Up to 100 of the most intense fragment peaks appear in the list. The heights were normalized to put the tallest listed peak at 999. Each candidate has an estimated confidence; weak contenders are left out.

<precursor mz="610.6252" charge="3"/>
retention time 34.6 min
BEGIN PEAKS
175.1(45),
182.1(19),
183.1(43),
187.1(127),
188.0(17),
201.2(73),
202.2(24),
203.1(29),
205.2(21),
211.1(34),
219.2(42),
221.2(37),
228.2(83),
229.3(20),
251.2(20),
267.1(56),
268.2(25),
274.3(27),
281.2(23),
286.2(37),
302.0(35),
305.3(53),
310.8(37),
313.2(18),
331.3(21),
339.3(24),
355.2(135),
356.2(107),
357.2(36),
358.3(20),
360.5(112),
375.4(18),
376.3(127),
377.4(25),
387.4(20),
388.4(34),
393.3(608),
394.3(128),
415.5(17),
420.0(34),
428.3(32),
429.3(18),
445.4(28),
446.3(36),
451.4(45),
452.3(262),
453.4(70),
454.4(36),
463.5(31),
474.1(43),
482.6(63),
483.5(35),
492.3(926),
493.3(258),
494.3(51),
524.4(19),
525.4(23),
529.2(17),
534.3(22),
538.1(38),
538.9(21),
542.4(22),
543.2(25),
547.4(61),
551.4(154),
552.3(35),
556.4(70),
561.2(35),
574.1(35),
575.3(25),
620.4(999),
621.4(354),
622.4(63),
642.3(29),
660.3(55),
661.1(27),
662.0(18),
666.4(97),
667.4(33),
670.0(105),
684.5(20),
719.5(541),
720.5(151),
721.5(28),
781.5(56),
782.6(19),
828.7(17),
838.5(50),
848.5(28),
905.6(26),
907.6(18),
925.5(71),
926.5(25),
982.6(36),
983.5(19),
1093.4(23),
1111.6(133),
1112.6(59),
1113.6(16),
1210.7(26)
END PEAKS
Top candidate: (itraq8)-M(ox)VDDGSGEVQVW(diox)R
Certainty: 90%
Modified residues: an iTRAQ 8-plex tag on the N-terminus, oxidation on M1 and dioxidation on W12; Calculated monoisotopic mass: 1828.8568 Da; Precursor error: -1.7 ppm; Explained intensity: 67%; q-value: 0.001; Protein match: Villin-1 (Vil1, A6JVU7); Position in protein: 392-404; Observed mass: 1828.854 Da
Peak identities:
* 175.1 = y1
* 360.5 = y5^2
* 376.3 = y2-NH3
* 377.4 = y2-NH3 iso1
* 393.3 = y2
* 394.3 = y2 iso1
* 452.3 = b1
* 492.3 = y3
* 493.3 = y3 iso1
* 525.4 = y9^2
* 551.4 = b2
* 552.3 = b2 iso1
* 556.4 = b8^2
* 620.4 = y4
* 621.4 = y4 iso1
* 666.4 = b3
* 667.4 = b3 iso1
* 670.0 = b10^2
* 719.5 = y5 or b11^2
* 781.5 = b4
* 782.6 = b4 iso1
* 838.5 = b5
* 848.5 = y6
* 905.6 = y7
* 925.5 = b6
* 926.5 = b6 iso1
* 982.6 = b7
* 983.5 = b7 iso1
* 1111.6 = b8
* 1112.6 = b8 iso1
* 1210.7 = b9

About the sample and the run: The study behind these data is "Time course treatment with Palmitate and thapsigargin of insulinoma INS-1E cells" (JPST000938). The biological material was derived from Rattus rattus. Experimental condition: material: INS-1E insulinoma cells; strain: INS-1E. Digest: trypsin. Fragmentation by CID; spectra measured on LTQ Orbitrap Velos. The fragment scans are low resolution (about ±0.5 m/z).